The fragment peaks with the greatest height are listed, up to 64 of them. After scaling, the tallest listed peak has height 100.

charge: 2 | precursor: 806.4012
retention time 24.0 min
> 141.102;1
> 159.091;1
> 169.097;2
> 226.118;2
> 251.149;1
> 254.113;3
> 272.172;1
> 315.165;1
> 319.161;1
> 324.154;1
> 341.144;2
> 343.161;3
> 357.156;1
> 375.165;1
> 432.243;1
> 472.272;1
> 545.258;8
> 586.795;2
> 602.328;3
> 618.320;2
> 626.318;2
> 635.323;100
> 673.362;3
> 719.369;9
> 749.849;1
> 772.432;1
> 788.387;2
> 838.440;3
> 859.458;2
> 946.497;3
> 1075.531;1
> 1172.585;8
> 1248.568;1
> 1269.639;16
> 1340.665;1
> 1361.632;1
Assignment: SSPAPPESSVAPVSSGR
Est. probability: 99%
Mods: none
Error: -1.3 ppm
Intensity explained: 84%
Cleavages seen: 10 of 16
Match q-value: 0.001
Matched peaks: 635.32 (y13++); 1269.64 (y13); 719.37 (y15++); 1172.59 (y12); 602.33 (y6); 946.50 (y10); 254.11 (b3-H2O); 673.36 (y7); 343.16 (b4); 586.80 (y12++); 169.10 (internal-PA); 626.32 (y13-H2O++); 859.46 (y9); 1340.67 (y14); 772.43 (y8); 324.15 (internal-PPE); 315.17 (a4); 1075.53 (y11); 141.10 (internal-PA-CO)

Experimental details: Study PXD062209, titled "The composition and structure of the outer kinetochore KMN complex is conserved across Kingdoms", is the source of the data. The sample was obtained from Arabidopsis thaliana. Arabidopsis cell cultures expressing GSrhino-tagged baits; GSrhino affinity pull-down, on-bead tryptic digestion; LC-MS/MS on Q Exactive; NSAF-based filtering against a control AP-MS dataset. Recorded for this sample: material: cell suspension culture; extract: GSrhino affinity purification, on-bead digest. Cleaved with trypsin. What were the spectra measured on? Q Exactive.